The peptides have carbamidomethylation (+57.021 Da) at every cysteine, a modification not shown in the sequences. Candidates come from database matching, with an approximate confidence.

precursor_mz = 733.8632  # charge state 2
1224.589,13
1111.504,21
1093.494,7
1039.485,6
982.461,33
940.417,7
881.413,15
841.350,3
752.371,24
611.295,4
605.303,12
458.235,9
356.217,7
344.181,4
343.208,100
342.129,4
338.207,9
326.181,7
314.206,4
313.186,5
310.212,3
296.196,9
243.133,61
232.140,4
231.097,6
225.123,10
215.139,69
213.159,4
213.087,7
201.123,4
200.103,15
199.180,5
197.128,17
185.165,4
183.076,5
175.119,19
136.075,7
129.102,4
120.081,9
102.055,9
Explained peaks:
343.208,y3
215.139,a2
243.133,b2
982.461,y8
752.371,y6
1111.504,y9
175.119,y1
881.413,y7
1224.589,y10
605.303,y5
225.123,b2-H2O
458.235,y4
120.081,imm F
338.207,b3-H2O
102.055,a1
326.181,y3-NH3
213.087,int DP
356.217,b3
1093.494,y9-H2O
231.097,int ET
344.181,int LET
Proposed peptide: ELLETEFFDPAR (firm)
Molecular formula: C67H99N15O22 | Precursor error: +2.0 ppm | Intensity explained: 80% | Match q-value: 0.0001 | Protein: Methyl-coenzyme M reductase I subunit gamma (mcrG, O27233) | Protein positions: 136-147

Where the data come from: Sample details: organism: SEM1b microbial consortium (Ruminiclostridium thermocellum, Coprothermobacter proteolyticus, Methanothermobacter thermautotrophicus and others); material: cells from culture; medium: spruce cellulose medium; time: 13 h. Proteolysis was carried out with trypsin. For these measurements the instrument was Q Exactive and fragmentation was done by HCD.